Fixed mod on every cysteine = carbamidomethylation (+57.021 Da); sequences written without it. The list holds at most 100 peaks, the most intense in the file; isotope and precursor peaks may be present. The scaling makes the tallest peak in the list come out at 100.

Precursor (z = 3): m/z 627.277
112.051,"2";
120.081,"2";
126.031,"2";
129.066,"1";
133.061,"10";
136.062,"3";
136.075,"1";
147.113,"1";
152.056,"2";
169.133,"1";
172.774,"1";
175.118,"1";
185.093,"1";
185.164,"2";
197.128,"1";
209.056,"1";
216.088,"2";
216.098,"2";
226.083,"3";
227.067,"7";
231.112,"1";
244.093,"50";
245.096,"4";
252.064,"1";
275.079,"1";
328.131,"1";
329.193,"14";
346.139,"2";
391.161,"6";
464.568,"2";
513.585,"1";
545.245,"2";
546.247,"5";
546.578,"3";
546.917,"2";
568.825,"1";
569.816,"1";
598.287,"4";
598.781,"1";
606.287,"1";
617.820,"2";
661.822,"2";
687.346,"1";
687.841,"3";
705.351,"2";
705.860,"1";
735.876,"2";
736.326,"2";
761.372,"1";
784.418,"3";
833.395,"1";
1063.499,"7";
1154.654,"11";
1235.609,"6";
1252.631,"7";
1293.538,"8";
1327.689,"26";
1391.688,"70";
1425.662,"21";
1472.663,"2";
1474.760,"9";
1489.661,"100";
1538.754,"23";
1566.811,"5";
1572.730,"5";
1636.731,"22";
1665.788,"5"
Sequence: DQFPVGM(ox)PRPGGES(ph)PGR
Reliability: 90%
Other possibilities: none found
PTMs: oxidation on M7 and phosphorylation on S14 | Cleavages seen: 6 of 16
Fragment assignments: y14 = 1489.661, y14-H3PO4 = 1391.688, b2 = 244.093, y15-H3PO4 = 1538.754, y15 = 1636.731, y14-CH4SO = 1425.662, y3 = 329.193, y12 = 1293.538, b2-NH3 = 227.067, b3 = 391.161, y15-CH4SO = 1572.730, y15(3+) = 546.247, internal M(ox)P = 245.096, y12-H3PO4(2+) = 598.287, b2-H2O = 226.083, y15(3+) iso1 = 546.578, immonium F = 120.081, y10(2+) = 545.245, a2 = 216.098, y14-H2O(2+) = 736.326, y15(3+) iso2 = 546.917, internal PV = 197.128, y12-H3PO4(2+) iso1 = 598.781, y1 = 175.118, internal PV-CO = 169.133

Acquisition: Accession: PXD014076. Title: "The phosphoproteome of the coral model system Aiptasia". The sample comes from Exaiptasia diaphana. Conditions of this sample: material: whole anemones; extract: TiO2 phosphopeptide enrichment after high pH fractionation. Proteins were subjected to digestion with trypsin. Fragment peaks have been charge-reduced to 1+ wherever their charge could be determined.